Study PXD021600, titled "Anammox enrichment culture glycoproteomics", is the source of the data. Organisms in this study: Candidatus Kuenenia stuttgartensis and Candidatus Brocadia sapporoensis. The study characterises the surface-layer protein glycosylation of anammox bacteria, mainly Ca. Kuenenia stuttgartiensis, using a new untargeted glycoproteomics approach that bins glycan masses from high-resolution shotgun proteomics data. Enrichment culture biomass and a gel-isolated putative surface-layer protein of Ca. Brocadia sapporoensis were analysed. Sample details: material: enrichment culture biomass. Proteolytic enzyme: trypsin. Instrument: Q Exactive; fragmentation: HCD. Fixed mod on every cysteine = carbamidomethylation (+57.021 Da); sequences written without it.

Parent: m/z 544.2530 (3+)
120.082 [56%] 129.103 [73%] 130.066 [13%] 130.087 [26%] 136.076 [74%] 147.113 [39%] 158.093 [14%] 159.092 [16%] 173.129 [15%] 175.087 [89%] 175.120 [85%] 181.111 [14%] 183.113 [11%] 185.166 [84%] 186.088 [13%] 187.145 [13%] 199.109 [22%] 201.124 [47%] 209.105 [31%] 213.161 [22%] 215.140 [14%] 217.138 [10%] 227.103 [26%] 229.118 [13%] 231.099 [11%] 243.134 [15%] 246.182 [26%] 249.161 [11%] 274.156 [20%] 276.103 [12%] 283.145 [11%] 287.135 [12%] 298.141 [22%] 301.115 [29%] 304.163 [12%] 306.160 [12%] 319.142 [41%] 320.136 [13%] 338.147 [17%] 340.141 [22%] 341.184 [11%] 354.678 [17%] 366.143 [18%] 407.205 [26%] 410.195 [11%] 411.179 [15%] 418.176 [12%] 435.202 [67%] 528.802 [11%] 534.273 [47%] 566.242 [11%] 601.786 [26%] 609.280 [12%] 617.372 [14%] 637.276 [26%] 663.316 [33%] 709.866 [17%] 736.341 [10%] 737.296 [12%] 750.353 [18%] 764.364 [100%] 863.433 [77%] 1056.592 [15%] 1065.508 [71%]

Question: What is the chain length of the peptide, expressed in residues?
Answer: Its length is 13 residues.

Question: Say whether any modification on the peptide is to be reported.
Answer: Yes. To be listed: oxidation on W6.

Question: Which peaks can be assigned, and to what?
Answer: 158.093 y1-17, 159.092 Imm-W, 175.120 y1, 287.135 y2-17, 298.141 internal PEA, 304.163 y2, 320.136 internal EAH-18, 338.147 internal EAH, 411.179 internal AHW[+15.9949], 418.176 y3-17, 435.202 y3, 534.273 y4, 566.242 b5, 601.786 y9^2+, 637.276 internal PEAHW[+15.9949], 663.316 y5, 736.341 internal PEAHW[+15.9949]V, 750.353 y12^2+, 764.364 y6, 863.433 y7, 1065.508 y8

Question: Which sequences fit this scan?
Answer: {"MPEAHW[+15.9949]VTEVMER": 0.99}

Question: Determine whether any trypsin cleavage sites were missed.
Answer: Count: 0.